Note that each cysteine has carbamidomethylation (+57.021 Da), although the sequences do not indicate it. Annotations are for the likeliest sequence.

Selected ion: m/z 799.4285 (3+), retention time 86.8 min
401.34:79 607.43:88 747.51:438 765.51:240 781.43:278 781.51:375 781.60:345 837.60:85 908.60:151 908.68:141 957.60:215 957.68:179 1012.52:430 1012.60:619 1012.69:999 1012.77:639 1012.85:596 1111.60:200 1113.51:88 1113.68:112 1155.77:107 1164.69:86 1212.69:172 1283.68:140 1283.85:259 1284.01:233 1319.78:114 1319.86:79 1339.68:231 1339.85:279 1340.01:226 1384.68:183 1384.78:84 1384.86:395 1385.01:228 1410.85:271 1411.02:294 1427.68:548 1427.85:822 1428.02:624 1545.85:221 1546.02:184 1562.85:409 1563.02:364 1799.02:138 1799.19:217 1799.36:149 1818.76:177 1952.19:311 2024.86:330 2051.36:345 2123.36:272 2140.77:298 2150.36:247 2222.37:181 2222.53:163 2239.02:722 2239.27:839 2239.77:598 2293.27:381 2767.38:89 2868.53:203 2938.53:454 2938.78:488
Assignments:
m/z 1012.69: y9
m/z 1113.68: y10
m/z 957.60: b9
m/z 1155.77: b11
m/z 1212.69: b12
m/z 1283.85: b13
m/z 1384.86: b14
m/z 2123.36: b21
m/z 2222.37: b22
m/z 1111.60: b22 2+
m/z 781.51: b7-H2O
m/z 1563.02: b16-H2O
Top candidate: VEVVEENASVVGATPVSNDLIVR
Reliability: fairly high
Alternative assignments: none close
PTMs: none | Chemical formula: C103H174N28O37 | Explained intensity: 19% | Bond coverage: 7 of 22 | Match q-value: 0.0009 | From protein: Dihydrolipoamide acetyltransferase component of pyruvate dehydrogenase complex (pdhC, A0AAE2JT52) | Protein positions: 97-119 | Observed mass: 2395.264 Da

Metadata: Organisms in this study: Mycoplasmoides genitalium G37 and Mycoplasma mycoides subsp. capri str. GM12. Proteins were proteolysed with trypsin. Data acquired on LTQ Orbitrap Velos Pro. Fragment masses are of low resolution, good to about 0.5 m/z.